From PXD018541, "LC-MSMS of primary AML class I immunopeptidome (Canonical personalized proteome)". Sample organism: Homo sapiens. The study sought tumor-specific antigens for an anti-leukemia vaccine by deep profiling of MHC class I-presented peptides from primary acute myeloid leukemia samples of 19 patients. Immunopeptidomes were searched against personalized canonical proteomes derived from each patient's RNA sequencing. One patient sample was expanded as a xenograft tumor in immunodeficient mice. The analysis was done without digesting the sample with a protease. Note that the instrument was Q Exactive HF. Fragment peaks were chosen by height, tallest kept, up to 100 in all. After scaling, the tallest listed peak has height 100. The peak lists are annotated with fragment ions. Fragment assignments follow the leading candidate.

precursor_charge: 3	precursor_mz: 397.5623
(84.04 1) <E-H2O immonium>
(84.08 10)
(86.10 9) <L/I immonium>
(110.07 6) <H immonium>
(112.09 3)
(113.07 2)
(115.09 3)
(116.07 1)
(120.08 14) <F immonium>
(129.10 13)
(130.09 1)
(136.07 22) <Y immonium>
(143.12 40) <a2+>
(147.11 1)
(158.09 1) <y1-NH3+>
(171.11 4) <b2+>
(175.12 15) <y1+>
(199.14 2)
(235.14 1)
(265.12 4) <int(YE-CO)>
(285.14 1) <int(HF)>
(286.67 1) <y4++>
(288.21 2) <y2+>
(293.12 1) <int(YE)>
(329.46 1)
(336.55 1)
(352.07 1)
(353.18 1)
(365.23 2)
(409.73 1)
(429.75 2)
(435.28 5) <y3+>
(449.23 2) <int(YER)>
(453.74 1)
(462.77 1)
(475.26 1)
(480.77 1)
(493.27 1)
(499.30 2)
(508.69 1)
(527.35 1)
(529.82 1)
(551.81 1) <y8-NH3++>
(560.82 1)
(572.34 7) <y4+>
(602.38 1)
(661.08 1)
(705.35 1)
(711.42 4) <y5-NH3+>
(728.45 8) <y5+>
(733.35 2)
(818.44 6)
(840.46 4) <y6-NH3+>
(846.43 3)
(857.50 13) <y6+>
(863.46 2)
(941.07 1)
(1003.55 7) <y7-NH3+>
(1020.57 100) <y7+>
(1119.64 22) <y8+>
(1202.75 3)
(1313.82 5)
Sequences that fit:
  AVYERHFLR | 99%
Elemental formula: C55H83N17O13
Calculated monoisotopic mass: 1189.6356 Da
Precursor mass error: +24.7 ppm
Explained intensity: 78%
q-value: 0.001
Protein match: Inositol 1,4,5-trisphosphate receptor-interacting protein (ITPRIP, Q8IWB1)
Location: 385-393
Neutral mass: 1189.665 Da